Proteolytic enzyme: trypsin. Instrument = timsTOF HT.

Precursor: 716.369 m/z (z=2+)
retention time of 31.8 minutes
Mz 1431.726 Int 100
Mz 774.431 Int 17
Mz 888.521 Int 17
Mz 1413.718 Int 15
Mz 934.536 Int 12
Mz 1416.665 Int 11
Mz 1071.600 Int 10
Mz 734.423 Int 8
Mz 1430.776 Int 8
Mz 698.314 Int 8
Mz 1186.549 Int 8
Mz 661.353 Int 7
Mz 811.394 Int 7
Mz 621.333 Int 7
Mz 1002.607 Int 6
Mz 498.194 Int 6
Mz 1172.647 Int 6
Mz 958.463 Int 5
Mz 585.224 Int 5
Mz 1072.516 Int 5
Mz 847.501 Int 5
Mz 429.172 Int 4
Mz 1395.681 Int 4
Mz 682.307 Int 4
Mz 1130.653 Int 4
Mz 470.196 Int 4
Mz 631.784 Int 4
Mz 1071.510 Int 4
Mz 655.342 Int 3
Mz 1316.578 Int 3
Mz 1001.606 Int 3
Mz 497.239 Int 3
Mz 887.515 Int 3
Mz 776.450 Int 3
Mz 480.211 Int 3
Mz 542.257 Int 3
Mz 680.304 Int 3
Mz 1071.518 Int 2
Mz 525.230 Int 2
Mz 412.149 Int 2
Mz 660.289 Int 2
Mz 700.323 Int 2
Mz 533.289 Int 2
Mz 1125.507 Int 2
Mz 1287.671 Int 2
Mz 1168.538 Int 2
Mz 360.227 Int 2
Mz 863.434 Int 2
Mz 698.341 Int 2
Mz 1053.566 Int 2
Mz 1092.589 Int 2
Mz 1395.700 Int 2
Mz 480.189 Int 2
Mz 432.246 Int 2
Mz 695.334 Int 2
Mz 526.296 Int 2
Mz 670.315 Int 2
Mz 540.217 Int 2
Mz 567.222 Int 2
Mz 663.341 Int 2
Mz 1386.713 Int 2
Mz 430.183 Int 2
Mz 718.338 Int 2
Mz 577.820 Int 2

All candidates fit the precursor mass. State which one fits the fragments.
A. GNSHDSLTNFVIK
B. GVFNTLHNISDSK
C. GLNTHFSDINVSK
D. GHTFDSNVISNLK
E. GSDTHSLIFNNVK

It's E: GSDTHSLIFNNVK.

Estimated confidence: confident, 99%
Fragment ions: 1431.73: precursor+ | 934.54: y8+ | 1071.60: y9+ | 734.42: y6+ | 698.31: b7+ | 1186.55: b11+ | 811.39: b8+ | 621.33: y5+ | 498.19: b5+ | 1172.65: y10+ | 958.46: b9+ | 585.22: b6+ | 1072.52: b10+ | 847.50: y7+ | 470.20: a5+ | 680.30: b7-H2O+ | 1287.67: y11+ | 1168.54: b11-H2O+ | 360.23: y3+ | 1053.57: y9-H2O+ | 480.19: b5-H2O+ | 670.32: a7+ | 567.22: b6-H2O+ | 577.82: y10-H2O++